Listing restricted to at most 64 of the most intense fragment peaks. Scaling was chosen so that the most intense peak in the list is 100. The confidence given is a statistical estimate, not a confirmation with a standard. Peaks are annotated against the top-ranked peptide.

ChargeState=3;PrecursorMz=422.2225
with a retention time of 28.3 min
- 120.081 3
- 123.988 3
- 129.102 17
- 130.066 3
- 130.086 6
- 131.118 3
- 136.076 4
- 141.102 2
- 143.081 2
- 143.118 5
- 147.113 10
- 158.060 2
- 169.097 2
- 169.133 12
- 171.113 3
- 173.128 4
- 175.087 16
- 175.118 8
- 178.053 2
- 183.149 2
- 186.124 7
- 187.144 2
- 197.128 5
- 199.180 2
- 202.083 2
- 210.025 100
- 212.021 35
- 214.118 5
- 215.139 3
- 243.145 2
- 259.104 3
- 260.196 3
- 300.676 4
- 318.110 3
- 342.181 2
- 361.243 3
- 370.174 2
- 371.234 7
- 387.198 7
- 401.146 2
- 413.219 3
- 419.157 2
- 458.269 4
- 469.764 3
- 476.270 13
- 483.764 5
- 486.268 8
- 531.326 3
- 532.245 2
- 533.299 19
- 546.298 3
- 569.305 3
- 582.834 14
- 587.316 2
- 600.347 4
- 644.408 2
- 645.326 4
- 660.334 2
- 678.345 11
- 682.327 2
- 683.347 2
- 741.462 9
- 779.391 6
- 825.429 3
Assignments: y1-H2O (129.102); y1-NH3 (130.086); y1 (147.113); b2 (243.145); y2 (260.196); y3 (361.243); b4-NH3 (370.174); b4 (387.198); a5 (458.269); y4 (476.270); b5 (486.268); b6-H2O (569.305); b6 (587.316); y5-H2O (660.334); y5 (678.345); y6 (779.391)
Likeliest peptide: KNSGVTW[Oxidation]DTLK (highly likely, 90%)
Mods: oxidation on W7
Monoisotopic mass: 1263.6459 Da
Error: -0.2 ppm
Intensity explained: 23%
Backbone bonds with an ion: 8 of 10
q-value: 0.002
Precursor neutral mass: 1263.646 Da
Residues the ladder does not order: K1-N2, S3-G4

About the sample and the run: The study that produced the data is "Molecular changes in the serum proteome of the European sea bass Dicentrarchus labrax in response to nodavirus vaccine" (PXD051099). This one is from Dicentrarchus labrax. Sample conditions: material: blood serum. The proteins underwent trypsin digestion. Spectra were acquired on Orbitrap Exploris 480.